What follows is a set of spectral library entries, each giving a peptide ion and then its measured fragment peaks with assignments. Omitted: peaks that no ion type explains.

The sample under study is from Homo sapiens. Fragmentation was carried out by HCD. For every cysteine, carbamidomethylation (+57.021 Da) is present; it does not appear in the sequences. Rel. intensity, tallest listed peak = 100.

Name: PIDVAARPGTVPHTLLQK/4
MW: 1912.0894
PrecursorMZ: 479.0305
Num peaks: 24
147.113 26 y1+
159.076 28 GT internal
183.149 100 a2+
211.144 18 b2+
229.119 12 ID internal
326.171 13 b3+
409.748 14 y7-H2O++
418.753 25 y7++
471.594 14 b14+++
474.528 21 prec-H2O++++
474.779 21 prec-H2O++++ iso1
489.773 16 b10++
529.982 11 y15+++
530.313 12 y15+++ iso1
539.307 13 b11++
568.327 44 y16+++
602.394 22 y5+
606.020 14 y17+++
739.442 12 y6+
744.935 28 y14++
794.471 11 y15++
836.493 20 y7+
851.984 14 y16++
852.482 17 y16++ iso1
ID confidence: confident